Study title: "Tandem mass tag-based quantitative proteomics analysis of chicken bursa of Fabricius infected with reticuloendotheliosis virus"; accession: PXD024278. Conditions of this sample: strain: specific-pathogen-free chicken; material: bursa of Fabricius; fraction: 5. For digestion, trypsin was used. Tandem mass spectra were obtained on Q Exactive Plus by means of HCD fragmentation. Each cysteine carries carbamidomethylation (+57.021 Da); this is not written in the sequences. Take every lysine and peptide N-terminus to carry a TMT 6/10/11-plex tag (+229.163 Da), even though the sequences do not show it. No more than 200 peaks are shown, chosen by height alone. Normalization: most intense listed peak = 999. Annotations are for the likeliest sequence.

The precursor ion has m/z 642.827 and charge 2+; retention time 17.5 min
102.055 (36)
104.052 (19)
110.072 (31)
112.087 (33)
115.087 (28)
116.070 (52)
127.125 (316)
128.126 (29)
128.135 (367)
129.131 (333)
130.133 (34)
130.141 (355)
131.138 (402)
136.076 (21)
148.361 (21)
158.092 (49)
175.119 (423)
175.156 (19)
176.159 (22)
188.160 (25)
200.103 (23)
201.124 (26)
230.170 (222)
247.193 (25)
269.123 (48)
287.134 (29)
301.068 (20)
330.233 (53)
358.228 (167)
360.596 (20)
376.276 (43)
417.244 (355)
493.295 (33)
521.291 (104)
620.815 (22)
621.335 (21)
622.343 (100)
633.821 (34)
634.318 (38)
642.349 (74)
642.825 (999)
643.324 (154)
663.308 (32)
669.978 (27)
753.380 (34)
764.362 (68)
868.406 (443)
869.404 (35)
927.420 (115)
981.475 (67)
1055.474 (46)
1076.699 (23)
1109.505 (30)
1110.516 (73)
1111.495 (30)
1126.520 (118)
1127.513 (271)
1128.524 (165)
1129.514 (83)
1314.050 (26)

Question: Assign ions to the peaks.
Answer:
  175.119 y1
  417.244 y3
  663.308 y5
  764.362 y6
  927.420 y7
  358.228 b1
  521.291 b2
  622.343 b3
  753.380 b4
  868.406 b5
  981.475 b6
  1110.516 b7
  158.092 y1-NH3
  287.134 y2-NH3
  330.233 a1
  493.295 a2
  633.821 p-H2O++
  634.318 p-NH3++
  642.825 p++
  102.055 immonium E
  104.052 immonium M
  112.087 immonium R-NH3
  136.076 immonium Y
  230.170 whole tag
  127.125 tag reporter
  128.126 tag reporter
  128.135 tag reporter
  129.131 tag reporter
  130.133 tag reporter
  130.141 tag reporter
  131.138 tag reporter
  643.324 p++ M+1
  869.404 b5 M+1

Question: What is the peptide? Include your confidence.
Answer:
  QYTMDLER | 0.99

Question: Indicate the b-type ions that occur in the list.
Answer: b1, b2, b3, b4, b5, b6 and b7.

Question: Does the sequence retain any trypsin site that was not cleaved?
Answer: None were missed.

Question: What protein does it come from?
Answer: UDP-N-acetylglucosamine--peptide N-acetylglucosaminyltransferase 110 kDa subunit (OGT, A0A8V0YYY4), residues 1010 to 1017.

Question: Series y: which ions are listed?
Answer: y1, y3, y5, y6 and y7.